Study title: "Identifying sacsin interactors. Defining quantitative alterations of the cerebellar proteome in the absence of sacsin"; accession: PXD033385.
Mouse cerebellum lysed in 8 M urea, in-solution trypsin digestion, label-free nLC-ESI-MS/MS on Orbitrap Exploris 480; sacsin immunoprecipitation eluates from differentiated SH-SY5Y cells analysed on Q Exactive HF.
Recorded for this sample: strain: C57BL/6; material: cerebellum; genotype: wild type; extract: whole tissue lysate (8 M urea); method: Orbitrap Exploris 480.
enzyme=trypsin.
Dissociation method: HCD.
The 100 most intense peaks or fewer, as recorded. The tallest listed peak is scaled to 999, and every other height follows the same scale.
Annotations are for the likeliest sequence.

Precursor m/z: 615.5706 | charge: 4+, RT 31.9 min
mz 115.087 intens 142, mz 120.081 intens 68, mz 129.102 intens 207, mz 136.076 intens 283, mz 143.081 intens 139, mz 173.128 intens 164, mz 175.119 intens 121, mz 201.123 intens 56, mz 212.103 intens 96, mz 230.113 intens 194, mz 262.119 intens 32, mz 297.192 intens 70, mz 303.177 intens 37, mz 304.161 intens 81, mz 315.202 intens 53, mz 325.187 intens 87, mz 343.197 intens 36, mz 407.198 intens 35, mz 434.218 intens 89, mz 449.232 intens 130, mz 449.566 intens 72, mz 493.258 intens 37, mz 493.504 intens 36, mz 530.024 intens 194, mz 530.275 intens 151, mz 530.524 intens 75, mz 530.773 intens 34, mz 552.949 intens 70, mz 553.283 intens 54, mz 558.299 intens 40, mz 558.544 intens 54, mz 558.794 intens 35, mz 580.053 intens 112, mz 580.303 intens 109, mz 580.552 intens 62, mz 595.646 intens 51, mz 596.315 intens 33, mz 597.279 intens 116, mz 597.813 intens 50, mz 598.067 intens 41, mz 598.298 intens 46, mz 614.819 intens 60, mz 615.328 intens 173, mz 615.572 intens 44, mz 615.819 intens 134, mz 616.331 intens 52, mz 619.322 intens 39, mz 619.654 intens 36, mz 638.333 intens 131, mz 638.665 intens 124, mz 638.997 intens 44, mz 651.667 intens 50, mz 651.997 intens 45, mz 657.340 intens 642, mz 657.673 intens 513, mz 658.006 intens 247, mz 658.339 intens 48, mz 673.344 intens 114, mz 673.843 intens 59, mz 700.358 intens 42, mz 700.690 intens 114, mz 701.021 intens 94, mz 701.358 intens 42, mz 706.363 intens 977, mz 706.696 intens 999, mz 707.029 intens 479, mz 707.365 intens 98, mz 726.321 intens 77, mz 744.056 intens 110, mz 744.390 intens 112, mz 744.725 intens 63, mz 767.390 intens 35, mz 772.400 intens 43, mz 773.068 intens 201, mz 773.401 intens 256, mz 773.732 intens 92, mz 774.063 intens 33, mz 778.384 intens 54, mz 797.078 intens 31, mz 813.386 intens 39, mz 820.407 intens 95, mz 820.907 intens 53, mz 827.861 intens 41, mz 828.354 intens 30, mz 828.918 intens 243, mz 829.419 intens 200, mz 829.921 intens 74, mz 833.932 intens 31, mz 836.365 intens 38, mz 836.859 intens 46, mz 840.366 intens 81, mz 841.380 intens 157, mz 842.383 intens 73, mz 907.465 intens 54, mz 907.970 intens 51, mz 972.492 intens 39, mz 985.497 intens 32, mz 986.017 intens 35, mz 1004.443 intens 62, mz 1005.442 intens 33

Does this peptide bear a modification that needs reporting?
No modification to report.

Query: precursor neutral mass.
(m/z − 1.00728) × 4 = 2458.253 Da.

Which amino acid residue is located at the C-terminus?
R, that is, arginine.

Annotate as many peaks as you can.
175.119 y_1 +R; 304.161 y_2 +E; 673.344 y_11^2; 449.232 y_11^3; 828.918 y_14^2 +PVD; 552.949 y_14^3; 595.646 y_15^3 +K; 619.322 y_16^3 +A; 638.333 y_17^3 +G; 985.497 y_18^2 +G; 657.340 y_18^3; 706.363 y_19^3 +F; 744.056 y_20^3 +I; 558.299 y_20^4; 773.068 y_21^3 +S; 580.053 y_21^4; 597.813 y_22^4 +A; 143.081 b_2 +AA; 230.113 b_3 +S; 343.197 b_4 +I; 820.407 y_14-17^2; 212.103 b_3-18; 325.187 b_4-18; 115.087 a_2; 315.202 a_4; 615.572 parent^4; 173.128 int. SI-28; 201.123 int. SI; 262.119 int. FGG; 297.192 int. AKP; 120.081 F immonium; 449.566 y_11^3 13C; 553.283 y_14^3 13C; 580.303 y_21^4 13C; 580.552 y_21^4 13C2; 598.067 y_22^4 13C; 619.654 y_16^3 13C; 638.665 y_17^3 13C; 638.997 y_17^3 13C2; 657.673 y_18^3 13C; 658.006 y_18^3 13C2; 658.339 y_18^3 13C3; 673.843 y_11^2 13C; 706.696 y_19^3 13C; 707.029 y_19^3 13C2; 707.365 y_19^3 13C3; 744.390 y_20^3 13C; 744.725 y_20^3 13C2; 773.401 y_21^3 13C; 773.732 y_21^3 13C2; 774.063 y_21^3 13C3; 820.907 y_14-17^2 13C; 829.419 y_14^2 13C; 829.921 y_14^2 13C2

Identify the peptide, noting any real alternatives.
AASIFGGAKPVDTAAREREVEER
Match probability: 99%
Probably mixed in: ATYREGYYNEYMQR/3 at m/z 615.27, with 303.177 y_2; 434.218 y_3; 597.279 y_4; 726.321 y_5; 840.366 y_6; 841.380 b_7; 1004.443 b_8